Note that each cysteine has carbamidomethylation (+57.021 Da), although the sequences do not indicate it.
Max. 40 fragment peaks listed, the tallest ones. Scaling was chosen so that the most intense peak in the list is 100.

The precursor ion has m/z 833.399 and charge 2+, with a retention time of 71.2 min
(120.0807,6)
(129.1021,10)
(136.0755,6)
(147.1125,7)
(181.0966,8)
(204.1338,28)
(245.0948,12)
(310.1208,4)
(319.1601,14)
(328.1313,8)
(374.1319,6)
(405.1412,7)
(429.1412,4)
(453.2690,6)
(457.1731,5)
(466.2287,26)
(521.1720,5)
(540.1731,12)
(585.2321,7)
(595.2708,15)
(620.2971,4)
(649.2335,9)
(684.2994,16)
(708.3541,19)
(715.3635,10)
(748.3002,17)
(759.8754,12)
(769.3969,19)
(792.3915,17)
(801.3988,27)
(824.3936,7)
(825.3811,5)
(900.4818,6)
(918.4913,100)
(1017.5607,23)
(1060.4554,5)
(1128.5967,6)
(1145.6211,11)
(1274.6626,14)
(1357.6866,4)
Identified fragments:
147.1125: y1 +K
204.1338: y2 +G
319.1601: y3 +D
466.2287: y4 +F
595.2708: y5 +E
708.3541: y6 +L
918.4913: y8 +PI
1017.5607: y9 +V
1145.6211: y10 +Q
1274.6626: y11 +E
759.8754: y13(2+) +PM(ox)
245.0948: b2 +M(ox)P
521.1720: b4 +M(ox)E
649.2335: b5 +Q
748.3002: b6 +V
129.1021: y1-H2O
900.4818: y8-H2O
1128.5967: y10-NH3
181.0966: b2-CH4SO
328.1313: b3-CH4SO
457.1731: b4-CH4SO
585.2321: b5-CH4SO
684.2994: b6-CH4SO
801.3988: parent-CH4SO(2+)
824.3936: parent-H2O(2+)
405.1412: int M(ox)EQ
453.2690: int PILE
715.3635: int PILEFD
120.0807: immonium F
Rank 1: M(ox)PM(ox)EQVPILEFDGK
Probability: 0.99
PTMs: oxidation on M1 and oxidation on M3; Molecular formula: C73H116N16O24S2; Monoisotopic mass: 1664.7790 Da; Share of listed intensity explained: 84%; Backbone bonds with an ion: 12 of 13; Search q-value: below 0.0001; Protein match: glutathione transferase (100116992, K7J2N2); Organism: Nasonia vitripennis

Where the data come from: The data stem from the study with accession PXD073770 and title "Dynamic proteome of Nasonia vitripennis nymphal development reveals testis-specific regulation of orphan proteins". The biological source of the sample is Nasonia vitripennis. Proteins were proteolysed with trypsin. Which instrument? Q Exactive HF.